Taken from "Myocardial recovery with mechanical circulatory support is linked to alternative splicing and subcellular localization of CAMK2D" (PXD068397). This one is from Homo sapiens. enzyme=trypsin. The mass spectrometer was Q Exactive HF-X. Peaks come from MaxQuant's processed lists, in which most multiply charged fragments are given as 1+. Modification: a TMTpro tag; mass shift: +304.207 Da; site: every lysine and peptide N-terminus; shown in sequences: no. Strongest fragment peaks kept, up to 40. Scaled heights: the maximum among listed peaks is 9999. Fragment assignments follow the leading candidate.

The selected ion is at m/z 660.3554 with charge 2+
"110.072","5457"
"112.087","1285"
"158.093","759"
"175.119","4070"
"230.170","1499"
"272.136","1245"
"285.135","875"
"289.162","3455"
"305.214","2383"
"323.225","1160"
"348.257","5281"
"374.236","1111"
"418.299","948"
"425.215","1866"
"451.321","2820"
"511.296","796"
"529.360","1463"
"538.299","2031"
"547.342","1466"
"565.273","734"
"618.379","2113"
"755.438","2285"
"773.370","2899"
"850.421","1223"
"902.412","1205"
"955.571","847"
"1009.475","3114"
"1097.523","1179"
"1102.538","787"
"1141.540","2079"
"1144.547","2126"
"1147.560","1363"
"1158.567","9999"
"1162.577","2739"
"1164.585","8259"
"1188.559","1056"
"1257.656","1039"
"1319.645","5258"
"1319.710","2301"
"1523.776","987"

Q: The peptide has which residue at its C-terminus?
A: Arginine, i.e. R.

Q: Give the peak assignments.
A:
| m/z | ion |
|---|---|
| 110.07 | imm H |
| 175.12 | y1 |
| 289.16 | y2 |
| 773.37 | y6 |
| 305.21 | whole tag |
| 1319.71 | prec |
| 755.44 | b4 |
| 618.38 | b3 |
| 547.34 | b2 |
| 112.09 | imm R-17 |
| 272.14 | y2-17 |
| 902.41 | y7 |
| 418.30 | b1 |
| 158.09 | y1-17 |
| 565.27 | y4 |

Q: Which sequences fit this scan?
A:
* IEAHFENR [secure, 99%]